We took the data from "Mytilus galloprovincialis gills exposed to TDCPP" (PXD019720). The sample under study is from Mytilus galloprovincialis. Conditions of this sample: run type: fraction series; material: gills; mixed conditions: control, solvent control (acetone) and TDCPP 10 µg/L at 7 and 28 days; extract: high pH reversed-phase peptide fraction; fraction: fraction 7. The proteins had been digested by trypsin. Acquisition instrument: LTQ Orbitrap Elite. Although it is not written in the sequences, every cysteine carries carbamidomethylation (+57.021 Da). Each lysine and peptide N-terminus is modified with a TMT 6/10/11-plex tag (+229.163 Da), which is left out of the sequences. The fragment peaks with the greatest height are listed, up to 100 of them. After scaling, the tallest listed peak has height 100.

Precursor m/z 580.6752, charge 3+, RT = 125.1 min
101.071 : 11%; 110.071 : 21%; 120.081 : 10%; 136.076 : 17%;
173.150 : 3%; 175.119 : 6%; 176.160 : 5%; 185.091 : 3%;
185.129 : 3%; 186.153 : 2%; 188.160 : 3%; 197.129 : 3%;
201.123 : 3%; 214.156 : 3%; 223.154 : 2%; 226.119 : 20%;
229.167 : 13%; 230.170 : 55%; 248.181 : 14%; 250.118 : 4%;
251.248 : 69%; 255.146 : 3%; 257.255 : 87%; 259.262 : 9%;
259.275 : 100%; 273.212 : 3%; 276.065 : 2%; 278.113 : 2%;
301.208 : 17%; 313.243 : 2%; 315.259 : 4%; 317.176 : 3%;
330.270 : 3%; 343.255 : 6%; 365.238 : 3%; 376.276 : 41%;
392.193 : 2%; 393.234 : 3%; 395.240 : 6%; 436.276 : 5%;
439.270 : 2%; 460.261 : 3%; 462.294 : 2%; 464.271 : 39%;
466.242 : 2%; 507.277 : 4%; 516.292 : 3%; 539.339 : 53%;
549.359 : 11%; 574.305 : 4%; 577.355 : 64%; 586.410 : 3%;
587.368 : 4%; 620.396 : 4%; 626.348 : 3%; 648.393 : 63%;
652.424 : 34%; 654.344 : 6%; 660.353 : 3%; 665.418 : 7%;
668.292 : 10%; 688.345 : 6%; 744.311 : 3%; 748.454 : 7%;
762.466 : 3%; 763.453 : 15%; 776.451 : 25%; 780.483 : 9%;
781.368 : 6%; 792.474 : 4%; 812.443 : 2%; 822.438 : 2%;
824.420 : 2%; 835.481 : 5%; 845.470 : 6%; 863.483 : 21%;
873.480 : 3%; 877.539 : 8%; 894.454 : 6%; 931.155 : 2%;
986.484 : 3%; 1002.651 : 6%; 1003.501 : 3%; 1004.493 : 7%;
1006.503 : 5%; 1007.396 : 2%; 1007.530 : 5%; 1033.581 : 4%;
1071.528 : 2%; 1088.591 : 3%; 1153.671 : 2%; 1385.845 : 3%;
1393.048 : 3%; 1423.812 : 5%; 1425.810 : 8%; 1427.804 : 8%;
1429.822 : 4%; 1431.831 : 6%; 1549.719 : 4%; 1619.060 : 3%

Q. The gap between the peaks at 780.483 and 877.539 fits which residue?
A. Observed difference: 97.056. Matching residue: proline (P). Residue mass: 97.053.

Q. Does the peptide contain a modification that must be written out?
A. None to report.

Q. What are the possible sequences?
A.
  AYLAQSPQLYK - very high, 99%

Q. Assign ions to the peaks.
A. 577.355 b3 | 648.393 b4 | 230.170 cleaved tag | 539.339 y2 | 376.276 y1 | 464.271 b2 | 652.424 y3 | 776.451 b5 | 863.483 b6 | 136.076 imm(Y) | 301.208 b1 | 763.453 y4-NH3 | 549.359 a3 | 101.071 imm(Q) | 780.483 y4 | 877.539 y5 | 748.454 a5 | 845.470 b6-H2O | 436.276 a2 | 620.396 a4 | 273.212 a1 | 1088.591 b8 | 439.270 y5^2

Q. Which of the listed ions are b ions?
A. b1, b2, b3, b4, b5, b6 and b8.

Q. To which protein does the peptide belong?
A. Aspartate--tRNA ligase, cytoplasmic (MGAL_10B051379, A0A8B6CA44), residues 144 to 154; it is shared, with other genes numbering 1.

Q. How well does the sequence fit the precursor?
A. Theory gives m/z 580.6747; the error is then +0.8 ppm.